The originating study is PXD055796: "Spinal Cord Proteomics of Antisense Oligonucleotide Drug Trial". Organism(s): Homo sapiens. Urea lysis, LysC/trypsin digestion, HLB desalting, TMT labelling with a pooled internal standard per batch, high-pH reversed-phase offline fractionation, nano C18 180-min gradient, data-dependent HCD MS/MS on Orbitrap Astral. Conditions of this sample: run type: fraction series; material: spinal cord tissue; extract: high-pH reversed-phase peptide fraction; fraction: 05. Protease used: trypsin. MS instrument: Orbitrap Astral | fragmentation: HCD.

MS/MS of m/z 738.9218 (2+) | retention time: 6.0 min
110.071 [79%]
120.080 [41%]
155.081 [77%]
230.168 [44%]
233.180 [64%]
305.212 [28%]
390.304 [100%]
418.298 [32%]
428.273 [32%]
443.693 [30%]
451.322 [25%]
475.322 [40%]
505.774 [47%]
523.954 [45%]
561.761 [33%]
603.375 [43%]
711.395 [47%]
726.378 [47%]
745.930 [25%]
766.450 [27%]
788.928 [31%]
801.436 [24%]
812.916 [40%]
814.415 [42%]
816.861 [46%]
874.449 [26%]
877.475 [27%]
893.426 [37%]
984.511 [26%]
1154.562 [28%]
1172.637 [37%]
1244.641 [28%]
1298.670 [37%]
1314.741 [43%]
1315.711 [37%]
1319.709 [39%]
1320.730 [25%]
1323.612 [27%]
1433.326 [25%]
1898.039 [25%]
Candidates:
1. (tmtpro)-LGQYMEK(tmtpro), probability 95%
Formula: C54[13C]14H111N11[15N]4O18S | Monoisotopic mass: 1475.8303 Da | Bonds covered: 5 of 6 | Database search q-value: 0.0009 | Protein: Extended synaptotagmin-1 (ESYT1, Q9BSJ8) | Observed mass: 1475.829 Da | Peptide ends: one end was not made by the enzyme | Order not fixed by the main ion series: M5-E6
Explained peaks: 451.322 (y1+ +K(tmtpro)), 711.395 (y3+ +ME), 874.449 (y4+ +Y), 418.298 (b1+ +(tmtpro)-L), 475.322 (b2+ +G), 603.375 (b3+ +Q), 766.450 (b4+ +Y), 984.511 (y5-H2O+), 390.304 (a1+), 305.212 (tag ion)